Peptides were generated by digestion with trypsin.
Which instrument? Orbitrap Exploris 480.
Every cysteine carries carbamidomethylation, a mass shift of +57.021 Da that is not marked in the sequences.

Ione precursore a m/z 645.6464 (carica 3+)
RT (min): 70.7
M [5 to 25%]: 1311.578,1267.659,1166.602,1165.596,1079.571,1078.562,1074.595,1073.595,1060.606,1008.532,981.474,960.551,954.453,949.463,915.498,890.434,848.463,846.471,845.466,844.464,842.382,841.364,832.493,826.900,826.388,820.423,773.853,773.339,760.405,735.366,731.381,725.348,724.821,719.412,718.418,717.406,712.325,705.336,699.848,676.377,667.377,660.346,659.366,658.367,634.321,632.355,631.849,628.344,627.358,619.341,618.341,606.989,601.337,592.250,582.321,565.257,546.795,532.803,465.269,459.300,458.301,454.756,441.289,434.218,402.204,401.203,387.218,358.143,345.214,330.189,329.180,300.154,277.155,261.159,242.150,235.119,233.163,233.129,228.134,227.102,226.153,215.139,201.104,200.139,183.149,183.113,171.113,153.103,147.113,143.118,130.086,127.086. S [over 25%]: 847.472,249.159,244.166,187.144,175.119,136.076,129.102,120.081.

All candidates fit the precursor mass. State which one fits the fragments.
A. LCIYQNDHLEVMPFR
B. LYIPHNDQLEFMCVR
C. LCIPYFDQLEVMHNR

LYIPHNDQLEFMCVR (B).

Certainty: 99%
Peak annotations: 175.119 (y1+), 434.218 (y3+), 565.257 (y4+), 712.325 (y5+), 841.364 (y6+), 954.453 (y7+), 1311.578 (y10+), 724.821 (y11++), 773.339 (y12++), 277.155 (b2+), 981.474 (b8+), 249.159 (a2+), 592.250 (int PHNDQ), 120.081 (immonium F), 136.076 (immonium Y)